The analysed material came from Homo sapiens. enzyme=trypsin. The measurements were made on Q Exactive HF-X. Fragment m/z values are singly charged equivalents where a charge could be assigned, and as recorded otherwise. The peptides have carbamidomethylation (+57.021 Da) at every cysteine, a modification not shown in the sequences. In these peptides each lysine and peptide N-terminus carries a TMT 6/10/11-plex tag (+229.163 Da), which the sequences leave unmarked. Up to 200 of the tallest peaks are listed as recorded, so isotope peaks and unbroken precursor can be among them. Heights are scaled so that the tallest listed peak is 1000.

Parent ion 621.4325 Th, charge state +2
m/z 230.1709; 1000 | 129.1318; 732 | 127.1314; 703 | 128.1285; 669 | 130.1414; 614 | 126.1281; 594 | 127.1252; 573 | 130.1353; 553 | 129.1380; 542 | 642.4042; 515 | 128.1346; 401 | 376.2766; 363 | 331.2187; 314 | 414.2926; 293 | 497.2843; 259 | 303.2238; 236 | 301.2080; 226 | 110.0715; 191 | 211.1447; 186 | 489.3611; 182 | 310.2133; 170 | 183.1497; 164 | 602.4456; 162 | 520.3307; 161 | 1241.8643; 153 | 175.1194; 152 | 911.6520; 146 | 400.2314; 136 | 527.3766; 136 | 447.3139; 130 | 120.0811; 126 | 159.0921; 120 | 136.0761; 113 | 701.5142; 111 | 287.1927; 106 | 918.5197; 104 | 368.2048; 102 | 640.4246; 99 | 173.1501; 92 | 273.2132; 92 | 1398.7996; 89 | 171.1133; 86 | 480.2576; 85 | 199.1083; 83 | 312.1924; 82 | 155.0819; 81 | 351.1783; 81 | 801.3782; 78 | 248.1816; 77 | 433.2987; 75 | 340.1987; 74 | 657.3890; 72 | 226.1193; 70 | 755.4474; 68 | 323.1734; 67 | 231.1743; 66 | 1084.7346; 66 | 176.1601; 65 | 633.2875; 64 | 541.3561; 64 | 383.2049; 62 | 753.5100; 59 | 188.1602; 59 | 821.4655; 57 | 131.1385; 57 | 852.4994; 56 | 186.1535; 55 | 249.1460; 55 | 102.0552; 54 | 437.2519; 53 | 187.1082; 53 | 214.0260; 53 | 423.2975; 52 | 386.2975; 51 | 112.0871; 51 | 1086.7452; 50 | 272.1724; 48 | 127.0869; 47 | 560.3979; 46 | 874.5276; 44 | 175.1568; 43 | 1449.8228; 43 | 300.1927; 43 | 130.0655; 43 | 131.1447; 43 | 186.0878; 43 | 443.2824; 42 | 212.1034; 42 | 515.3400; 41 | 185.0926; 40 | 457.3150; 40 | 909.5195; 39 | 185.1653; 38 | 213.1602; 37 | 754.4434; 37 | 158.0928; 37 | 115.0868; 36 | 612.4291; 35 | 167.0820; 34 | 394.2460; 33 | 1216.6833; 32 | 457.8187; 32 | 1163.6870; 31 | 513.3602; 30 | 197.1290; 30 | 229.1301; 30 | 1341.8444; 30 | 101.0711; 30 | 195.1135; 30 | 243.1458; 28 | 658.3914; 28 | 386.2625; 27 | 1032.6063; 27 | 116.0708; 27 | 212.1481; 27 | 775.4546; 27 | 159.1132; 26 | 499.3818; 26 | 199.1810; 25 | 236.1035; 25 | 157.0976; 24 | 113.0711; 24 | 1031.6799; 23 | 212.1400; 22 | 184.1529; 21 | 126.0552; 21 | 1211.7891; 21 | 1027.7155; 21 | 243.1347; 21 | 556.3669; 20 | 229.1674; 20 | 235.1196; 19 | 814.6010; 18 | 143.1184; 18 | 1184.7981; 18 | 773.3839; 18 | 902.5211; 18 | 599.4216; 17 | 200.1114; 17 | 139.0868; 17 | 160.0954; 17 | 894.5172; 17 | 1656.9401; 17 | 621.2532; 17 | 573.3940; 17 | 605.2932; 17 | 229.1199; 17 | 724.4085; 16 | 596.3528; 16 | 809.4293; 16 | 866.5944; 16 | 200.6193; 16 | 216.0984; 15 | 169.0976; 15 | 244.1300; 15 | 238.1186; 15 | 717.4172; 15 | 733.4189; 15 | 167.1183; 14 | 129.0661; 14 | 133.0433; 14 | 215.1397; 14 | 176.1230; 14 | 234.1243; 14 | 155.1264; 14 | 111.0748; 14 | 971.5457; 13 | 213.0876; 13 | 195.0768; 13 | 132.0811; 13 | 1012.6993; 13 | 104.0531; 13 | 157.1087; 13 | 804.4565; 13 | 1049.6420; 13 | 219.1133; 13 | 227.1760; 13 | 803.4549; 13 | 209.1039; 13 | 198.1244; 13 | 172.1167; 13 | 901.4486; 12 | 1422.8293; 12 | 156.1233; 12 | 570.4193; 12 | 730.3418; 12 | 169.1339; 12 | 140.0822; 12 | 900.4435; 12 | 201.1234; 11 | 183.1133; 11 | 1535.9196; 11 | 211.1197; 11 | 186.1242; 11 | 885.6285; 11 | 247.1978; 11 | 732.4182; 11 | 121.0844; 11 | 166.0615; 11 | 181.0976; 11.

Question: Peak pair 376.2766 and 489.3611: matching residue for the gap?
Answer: The peaks are 113.0845 apart, matching leucine or isoleucine (L/I) with residue mass 113.0841.

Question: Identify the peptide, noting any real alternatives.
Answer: TPIVIIK (0.95)

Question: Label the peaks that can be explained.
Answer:
reporter ion 126.1281
reporter ion 127.1252
reporter ion 127.1314
reporter ion 128.1285
reporter ion 128.1346
reporter ion 129.1318
reporter ion 129.1380
reporter ion 130.1353
reporter ion 130.1414
reporter ion 131.1385
reporter ion 131.1447
tag ion 230.1709
tag ion iso1 231.1743
a1 303.2238
b1 331.2187
y1 376.2766
y2 489.3611
a3 513.3602
b3 541.3561
y3 602.4456
p-H2O^2 612.4291
b4 640.4246
y4 701.5142
b5 753.5100
y5 814.6010
b6 866.5944
y6 911.6520
p 1241.8643

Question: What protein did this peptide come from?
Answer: Scinderin (SCIN, Q9Y6U3), residues 689 to 695.